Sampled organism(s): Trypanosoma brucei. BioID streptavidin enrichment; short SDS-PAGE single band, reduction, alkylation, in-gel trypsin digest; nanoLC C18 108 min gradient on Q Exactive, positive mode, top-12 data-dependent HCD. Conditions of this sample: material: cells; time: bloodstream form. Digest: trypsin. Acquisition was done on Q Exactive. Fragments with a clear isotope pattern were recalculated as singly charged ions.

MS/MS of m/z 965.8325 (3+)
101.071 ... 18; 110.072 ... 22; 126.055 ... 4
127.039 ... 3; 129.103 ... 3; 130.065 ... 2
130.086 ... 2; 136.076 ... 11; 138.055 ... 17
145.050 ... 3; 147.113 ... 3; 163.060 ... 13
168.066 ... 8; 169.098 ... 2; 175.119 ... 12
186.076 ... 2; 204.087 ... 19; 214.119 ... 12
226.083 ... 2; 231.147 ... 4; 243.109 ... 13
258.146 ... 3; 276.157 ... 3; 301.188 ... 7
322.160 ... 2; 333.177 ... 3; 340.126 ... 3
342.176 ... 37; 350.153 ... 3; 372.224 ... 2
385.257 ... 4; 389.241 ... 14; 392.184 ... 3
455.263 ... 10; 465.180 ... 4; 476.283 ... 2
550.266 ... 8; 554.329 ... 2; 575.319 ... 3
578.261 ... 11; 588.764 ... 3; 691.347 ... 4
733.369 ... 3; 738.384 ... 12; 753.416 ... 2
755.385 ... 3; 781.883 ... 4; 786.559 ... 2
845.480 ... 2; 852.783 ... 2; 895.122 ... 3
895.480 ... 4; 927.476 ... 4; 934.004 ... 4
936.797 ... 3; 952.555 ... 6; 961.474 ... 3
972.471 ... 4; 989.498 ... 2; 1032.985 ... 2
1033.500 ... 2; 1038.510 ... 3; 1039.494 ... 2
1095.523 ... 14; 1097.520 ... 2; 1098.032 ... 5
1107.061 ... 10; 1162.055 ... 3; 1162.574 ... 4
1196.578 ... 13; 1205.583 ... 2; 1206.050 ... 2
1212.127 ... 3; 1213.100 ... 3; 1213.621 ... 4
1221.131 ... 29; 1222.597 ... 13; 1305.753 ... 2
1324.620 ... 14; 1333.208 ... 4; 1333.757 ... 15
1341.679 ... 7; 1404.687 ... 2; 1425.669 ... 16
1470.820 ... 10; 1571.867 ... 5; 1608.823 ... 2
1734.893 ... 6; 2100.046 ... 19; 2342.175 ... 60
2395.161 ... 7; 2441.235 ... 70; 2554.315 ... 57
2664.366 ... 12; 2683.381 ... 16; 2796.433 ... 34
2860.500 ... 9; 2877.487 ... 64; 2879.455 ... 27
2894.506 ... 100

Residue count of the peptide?
Peptide length = 26 residues.

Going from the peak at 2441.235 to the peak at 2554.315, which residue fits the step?
Difference 113.080, in line with leucine or isoleucine (L/I) (residue mass 113.084).

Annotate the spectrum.
  175.119 y1 +R
  385.257 y3 +PL
  733.369 y6 +SC(cam)T
  1038.510 y9 +GTF
  1095.523 y10 +G
  1196.578 y11 +T
  1324.620 y12 +Q
  1425.669 y13 +T
  781.883 y14++ +H
  972.471 y18++
  2100.046 y19 +R
  1107.061 y20++ +I
  2342.175 y21 +E
  2441.235 y22 +V
  1221.131 y22++
  2554.315 y23 +I
  1341.679 y24++ +Q
  2796.433 y25 +N
  214.119 b2 +VN
  342.176 b3 +Q
  455.263 b4 +I
  554.329 b5 +V
  952.555 b8 +EIR
  1333.757 b12
  1470.820 b13 +H
  1571.867 b14 +T
  1205.583 b22++
  1162.574 y21-H2O++
  1212.127 y22-H2O++
  2664.366 y24-H2O
  243.109 int NQ
  101.071 imm. Q
  110.072 imm. H

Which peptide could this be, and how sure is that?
{"VNQIVEIRPGQVHTQTGGTFSC(cam)TPLR": "99%"}

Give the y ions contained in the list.
y1, y3, y6, y9, y10, y11, y12, y13, y14, y18, y19, y20, y21, y22, y23, y24 and y25.

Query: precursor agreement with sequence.
The calculated m/z is 965.8346, so the error is -2.2 ppm.

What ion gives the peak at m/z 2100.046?
The ion observed at m/z 2100.046 is y19. It represents the last 19 residues (RPGQVHTQTGGTFSCTPLR), charge 1+.

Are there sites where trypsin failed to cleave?
No missed cleavages.